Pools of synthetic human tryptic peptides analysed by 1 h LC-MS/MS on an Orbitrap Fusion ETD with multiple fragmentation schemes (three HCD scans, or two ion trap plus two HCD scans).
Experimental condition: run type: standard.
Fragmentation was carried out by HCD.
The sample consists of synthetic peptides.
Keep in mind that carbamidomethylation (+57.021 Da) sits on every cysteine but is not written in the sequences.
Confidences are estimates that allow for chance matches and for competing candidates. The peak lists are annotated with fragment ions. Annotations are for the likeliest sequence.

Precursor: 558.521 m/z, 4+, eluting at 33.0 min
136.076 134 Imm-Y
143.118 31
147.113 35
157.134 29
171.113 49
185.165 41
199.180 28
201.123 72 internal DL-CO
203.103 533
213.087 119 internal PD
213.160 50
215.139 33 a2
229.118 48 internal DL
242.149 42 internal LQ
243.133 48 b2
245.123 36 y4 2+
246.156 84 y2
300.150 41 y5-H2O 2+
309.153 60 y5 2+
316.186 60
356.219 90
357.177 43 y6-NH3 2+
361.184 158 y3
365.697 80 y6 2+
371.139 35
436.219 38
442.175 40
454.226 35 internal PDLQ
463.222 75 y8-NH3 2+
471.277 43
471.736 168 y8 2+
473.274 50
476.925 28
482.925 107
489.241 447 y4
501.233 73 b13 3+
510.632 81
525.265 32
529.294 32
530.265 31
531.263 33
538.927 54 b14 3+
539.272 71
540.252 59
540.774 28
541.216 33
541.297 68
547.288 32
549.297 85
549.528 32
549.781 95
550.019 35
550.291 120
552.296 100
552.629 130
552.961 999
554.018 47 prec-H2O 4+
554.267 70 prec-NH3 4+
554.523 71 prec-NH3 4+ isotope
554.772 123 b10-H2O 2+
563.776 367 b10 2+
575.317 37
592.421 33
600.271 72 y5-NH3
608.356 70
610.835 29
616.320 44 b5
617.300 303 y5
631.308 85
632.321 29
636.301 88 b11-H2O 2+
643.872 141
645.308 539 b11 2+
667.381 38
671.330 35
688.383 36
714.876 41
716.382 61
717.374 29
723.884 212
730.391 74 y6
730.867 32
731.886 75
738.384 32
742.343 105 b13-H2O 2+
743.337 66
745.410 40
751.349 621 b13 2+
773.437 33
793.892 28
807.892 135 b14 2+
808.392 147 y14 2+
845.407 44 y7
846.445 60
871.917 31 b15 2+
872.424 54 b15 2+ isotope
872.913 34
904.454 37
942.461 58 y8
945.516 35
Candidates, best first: {"ELHVHPPGMQYPDLQQDAR": "99%"}
Modifications: none
Elemental formula: C97H147N29O30S
Explained intensity: 51%
Bonds covered: 10 of 18
Observed mass: 2230.055 Da
Order not shown by the fragments: E1-L2, H3-H5, P6-Q10, A18-R19